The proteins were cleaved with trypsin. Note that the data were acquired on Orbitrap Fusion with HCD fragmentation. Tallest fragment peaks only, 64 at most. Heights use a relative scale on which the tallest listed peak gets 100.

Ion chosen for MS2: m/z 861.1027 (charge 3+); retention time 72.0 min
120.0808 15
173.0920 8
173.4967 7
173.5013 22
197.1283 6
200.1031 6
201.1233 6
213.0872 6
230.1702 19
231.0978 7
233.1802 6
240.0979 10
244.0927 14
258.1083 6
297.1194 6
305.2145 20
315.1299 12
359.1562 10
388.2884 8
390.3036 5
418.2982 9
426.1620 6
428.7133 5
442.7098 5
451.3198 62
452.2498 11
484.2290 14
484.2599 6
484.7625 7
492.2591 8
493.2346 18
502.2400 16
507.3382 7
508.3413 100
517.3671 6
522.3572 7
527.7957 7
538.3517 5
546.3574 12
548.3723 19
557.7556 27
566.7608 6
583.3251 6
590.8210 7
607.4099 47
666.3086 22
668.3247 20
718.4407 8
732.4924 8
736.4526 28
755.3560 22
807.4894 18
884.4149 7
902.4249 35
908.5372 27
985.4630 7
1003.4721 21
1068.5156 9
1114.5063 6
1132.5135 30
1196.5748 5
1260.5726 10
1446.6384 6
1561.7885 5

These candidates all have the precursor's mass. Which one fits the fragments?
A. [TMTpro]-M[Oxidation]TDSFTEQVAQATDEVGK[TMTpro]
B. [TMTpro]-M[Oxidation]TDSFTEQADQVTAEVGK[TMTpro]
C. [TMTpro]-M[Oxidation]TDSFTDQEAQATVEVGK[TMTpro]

B fits best.

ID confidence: 0.99
Fragment annotation: 120.0808 (Imm-F), 173.0920 (TA internal), 200.1031 (QA internal), 201.1233 (VT internal), 213.0872 (TE-H2O internal), 231.0978 (TE internal), 240.0979 (EQ-H2O internal), 244.0927 (DQ internal), 258.1083 (EQ internal), 305.2145 (intact tag), 315.1299 (QAD internal), 359.1562 (TEQ internal), 451.3198 (y1), 452.2498 (b1), 508.3413 (y2), 607.4099 (y3), 668.3247 (b3), 718.4407 (y4-H2O), 736.4526 (y4), 755.3560 (b4), 807.4894 (y5), 884.4149 (b5-H2O), 902.4249 (b5), 908.5372 (y6), 985.4630 (b6-H2O), 1003.4721 (b6), 1068.5156 (b7-CH4SO), 1114.5063 (b7-H2O), 1132.5135 (b7), 1196.5748 (b8-CH4SO), 1260.5726 (b8), 1446.6384 (b10)